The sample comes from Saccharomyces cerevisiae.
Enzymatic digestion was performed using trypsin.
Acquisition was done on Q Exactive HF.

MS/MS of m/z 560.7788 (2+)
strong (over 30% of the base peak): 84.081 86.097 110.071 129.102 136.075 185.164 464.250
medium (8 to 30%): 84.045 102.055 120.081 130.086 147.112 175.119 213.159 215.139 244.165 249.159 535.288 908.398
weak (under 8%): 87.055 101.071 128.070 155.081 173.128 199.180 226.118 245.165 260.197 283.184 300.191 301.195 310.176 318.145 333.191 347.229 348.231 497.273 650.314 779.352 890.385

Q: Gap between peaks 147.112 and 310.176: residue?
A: Observed 163.064, residue mass 163.063, matched to tyrosine (Y).

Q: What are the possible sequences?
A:
1. VLEEDAPGYK (prob. 99%)

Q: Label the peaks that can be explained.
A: [(147.112, "y1"), (310.176, "y2"), (464.250, "y4"), (535.288, "y5"), (650.314, "y6"), (779.352, "y7"), (908.398, "y8"), (213.159, "b2"), (129.102, "y1-H2O"), (130.086, "y1-NH3"), (890.385, "y8-H2O"), (185.164, "a2"), (155.081, "int(PG)"), (226.118, "int(APG)"), (318.145, "int(PGY)"), (84.045, "E-H2O immonium"), (84.081, "K-NH3 immonium"), (86.097, "L/I immonium"), (102.055, "E immonium"), (136.075, "Y immonium")]

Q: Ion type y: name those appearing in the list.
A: y1, y2, y4, y5, y6, y7 and y8.

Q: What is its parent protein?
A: Protein HBT1 (HBT1, Q07653), residues 869 to 878.

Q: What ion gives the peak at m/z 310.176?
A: Assignment for m/z 310.176: y2, i.e. the last 2 residues (YK), charge 1+.

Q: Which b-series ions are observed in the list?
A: b2.